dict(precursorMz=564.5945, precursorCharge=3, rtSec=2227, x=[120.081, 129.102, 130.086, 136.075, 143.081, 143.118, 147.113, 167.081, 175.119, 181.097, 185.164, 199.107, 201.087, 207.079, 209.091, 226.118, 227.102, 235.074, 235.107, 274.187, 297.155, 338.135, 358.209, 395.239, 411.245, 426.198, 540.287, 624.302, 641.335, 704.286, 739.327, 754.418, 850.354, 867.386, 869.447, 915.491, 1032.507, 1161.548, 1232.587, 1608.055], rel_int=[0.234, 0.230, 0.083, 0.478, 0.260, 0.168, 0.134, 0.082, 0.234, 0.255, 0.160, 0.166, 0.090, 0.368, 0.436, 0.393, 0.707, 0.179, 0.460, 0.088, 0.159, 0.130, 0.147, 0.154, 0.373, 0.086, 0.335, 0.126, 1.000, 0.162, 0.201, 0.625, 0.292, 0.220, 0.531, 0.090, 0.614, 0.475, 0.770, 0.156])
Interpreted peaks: imm Y 136.075; y1 175.119; internal AE 201.087; a2 207.079; internal PQ 226.118; b2 235.074; y2 274.187; internal PQA 297.155; y3 411.245; internal PQAE 426.198; y4 540.287; y5 641.335; internal PQAEYD 704.286; y6 754.418; y7 869.447; y8 1032.507; y9 1161.548; y10 1232.587
Top hit: M[Oxidation]SPQAEYDITEHVR, probability 0.99
Modified residues: oxidation on M1; Elemental formula: C71H110N20O26S; Monoisotopic mass: 1690.7621 Da; Mass error: -0.2 ppm; Intensity explained: 59%; Bond coverage: 11 of 13; Order not fixed by the main ion series: M1-S2, P3-Q4

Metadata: Derived from Schistosoma mansoni. Experimental condition: material: esophageal fragment of adult worm; time: adult, 45 days after mouse infection. Enzyme: trypsin. Measured on Q Exactive HF.